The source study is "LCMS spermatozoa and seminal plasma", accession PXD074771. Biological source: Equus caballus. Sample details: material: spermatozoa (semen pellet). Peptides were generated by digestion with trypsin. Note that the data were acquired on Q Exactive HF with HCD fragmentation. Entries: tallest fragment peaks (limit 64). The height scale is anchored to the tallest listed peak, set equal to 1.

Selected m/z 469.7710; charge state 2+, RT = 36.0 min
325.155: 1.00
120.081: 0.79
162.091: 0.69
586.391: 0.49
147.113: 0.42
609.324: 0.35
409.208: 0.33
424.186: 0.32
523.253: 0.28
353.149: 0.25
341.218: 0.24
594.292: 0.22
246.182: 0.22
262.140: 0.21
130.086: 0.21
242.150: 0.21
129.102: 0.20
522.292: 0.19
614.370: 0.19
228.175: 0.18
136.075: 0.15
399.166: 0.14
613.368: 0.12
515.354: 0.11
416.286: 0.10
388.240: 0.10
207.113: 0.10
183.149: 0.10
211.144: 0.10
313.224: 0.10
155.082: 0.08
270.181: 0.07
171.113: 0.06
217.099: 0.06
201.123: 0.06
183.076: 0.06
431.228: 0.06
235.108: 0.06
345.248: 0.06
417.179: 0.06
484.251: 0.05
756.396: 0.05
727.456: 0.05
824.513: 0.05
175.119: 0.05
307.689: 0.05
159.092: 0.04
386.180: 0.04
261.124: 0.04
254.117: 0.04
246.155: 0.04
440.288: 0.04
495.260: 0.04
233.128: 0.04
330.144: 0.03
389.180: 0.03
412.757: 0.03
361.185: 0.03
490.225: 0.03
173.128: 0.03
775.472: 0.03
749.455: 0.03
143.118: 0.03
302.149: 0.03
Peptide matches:
1) [+26.0157]-YYAVAVVK [probable]
Calculated monoisotopic mass: 937.5273 Da
Precursor error: +0.2 ppm
Explained intensity: 57%
Backbone bonds with an ion: 7 of 7
Measured neutral mass: 937.527 Da
Matched peaks:
325.16  a_2
162.09  a_1
586.39  y_6
147.11  y_1
424.19  b_3
523.25  b_4
353.15  b_2
341.22  int AVAV
594.29  b_5
246.18  y_2
130.09  y_1-NH3
242.15  int AVA
129.10  y_1-H2O
136.08  immonium Y
515.35  y_5
416.29  y_4
207.11  int YA-CO
270.18  int VAV
171.11  int AV
235.11  int YA
345.25  y_3
495.26  a_4
749.46  y_7
143.12  int AV-CO